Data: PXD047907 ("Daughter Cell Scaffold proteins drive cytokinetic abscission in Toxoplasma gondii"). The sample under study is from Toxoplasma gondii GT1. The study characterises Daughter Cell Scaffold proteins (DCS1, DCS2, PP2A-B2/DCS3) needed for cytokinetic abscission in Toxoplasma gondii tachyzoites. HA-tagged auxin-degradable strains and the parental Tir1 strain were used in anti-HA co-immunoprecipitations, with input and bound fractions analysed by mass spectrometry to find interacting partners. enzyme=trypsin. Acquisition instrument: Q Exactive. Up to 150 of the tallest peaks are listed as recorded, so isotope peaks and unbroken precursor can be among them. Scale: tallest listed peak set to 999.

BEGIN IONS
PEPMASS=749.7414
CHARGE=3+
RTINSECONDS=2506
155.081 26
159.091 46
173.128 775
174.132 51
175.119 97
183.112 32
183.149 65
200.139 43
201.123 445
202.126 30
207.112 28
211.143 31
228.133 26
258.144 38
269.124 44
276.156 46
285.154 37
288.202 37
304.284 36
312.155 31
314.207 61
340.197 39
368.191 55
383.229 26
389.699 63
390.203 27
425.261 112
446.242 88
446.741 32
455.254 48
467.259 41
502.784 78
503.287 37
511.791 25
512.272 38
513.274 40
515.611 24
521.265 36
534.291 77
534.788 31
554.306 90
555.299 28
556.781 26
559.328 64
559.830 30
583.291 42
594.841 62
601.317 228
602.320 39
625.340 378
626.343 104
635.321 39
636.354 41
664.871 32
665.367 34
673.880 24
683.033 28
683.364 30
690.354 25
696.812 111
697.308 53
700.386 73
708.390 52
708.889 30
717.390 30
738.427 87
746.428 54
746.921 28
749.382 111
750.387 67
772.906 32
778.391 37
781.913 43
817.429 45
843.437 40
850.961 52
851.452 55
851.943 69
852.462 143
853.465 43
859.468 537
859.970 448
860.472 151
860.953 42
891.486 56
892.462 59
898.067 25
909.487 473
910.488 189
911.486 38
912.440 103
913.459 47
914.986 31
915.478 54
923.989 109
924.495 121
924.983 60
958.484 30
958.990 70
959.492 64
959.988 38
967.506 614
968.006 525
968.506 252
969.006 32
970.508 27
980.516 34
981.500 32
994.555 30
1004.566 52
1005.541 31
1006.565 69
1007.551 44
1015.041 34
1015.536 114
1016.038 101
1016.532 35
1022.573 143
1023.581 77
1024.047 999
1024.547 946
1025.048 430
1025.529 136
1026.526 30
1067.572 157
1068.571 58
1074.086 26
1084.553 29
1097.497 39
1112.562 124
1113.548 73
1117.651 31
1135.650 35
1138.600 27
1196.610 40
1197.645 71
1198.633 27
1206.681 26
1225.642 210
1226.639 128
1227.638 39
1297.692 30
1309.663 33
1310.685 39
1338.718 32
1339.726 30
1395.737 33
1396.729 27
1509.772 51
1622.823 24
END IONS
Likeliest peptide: TVLSEPEREALIGNIAEHLR
Certainty: 0.99
Other possibilities: nothing close
Formula: C97H163N29O32
Monoisotopic mass: 2246.2019 Da
Backbone bonds with an ion: 16 of 19
From protein: Peroxisomal catalase (Q9XZD5)
Residues whose order the peaks leave open: T1-V2, P6-E7, R8-E9
Marked peaks:
173.13,a_2
174.13,a_2 M+1
175.12,y_1
183.11,b_2-H2O
200.14,int. NI-CO
201.12,b_2
202.13,b_2 M+1
228.13,int. NI
285.15,int. IGN
288.20,y_2
314.21,b_3
383.23,b_4-H2O
425.26,y_3
446.24,y_8-H2O^2
446.74,y_8-H2O^2 M+1
502.78,y_9-H2O^2
503.29,y_9-H2O^2 M+1
511.79,y_9^2
512.27,b_5-H2O
521.27,b_9^2
554.31,y_4
556.78,b_10^2
559.33,y_10-H2O^2
559.83,y_10-H2O^2 M+1
594.84,y_11-H2O^2
625.34,y_5
626.34,y_5 M+1
683.03,y_18^3
683.36,y_18^3 M+1
738.43,y_6
746.43,y_13^2
850.96,y_15-NH3^2
852.46,y_7
853.47,y_7 M+1
859.47,y_15^2
859.97,y_15^2 M+1
860.47,y_15^2 M+2
891.49,y_8-H2O
892.46,y_8-NH3
909.49,y_8
910.49,y_8 M+1
911.49,y_8 M+2
914.99,y_16-H2O^2
915.48,y_16-NH3^2
923.99,y_16^2
924.50,y_16^2 M+1
958.99,y_17-NH3^2
959.49,y_17-NH3^2 M+1
959.99,y_17-NH3^2 M+2
967.51,y_17^2
968.01,y_17^2 M+1
968.51,y_17^2 M+2
969.01,y_17^2 M+3
980.52,b_18^2
1004.57,y_9-H2O
1005.54,y_9-NH3
1015.04,y_18-H2O^2
1015.54,y_18-NH3^2
1016.04,y_18-NH3^2 M+1
1016.53,y_18-NH3^2 M+2
1022.57,y_9
1023.58,y_9 M+1
1024.05,y_18^2
1024.55,y_18^2 M+1
1025.05,y_18^2 M+2
1084.55,a_10
1112.56,b_10
1117.65,y_10-H2O
1135.65,y_10
1197.65,a_11
1206.68,y_11
1225.64,b_11
1226.64,b_11 M+1
1227.64,b_11 M+2
1338.72,b_12
1339.73,b_12 M+1
1395.74,b_13
1396.73,b_13 M+1
1509.77,b_14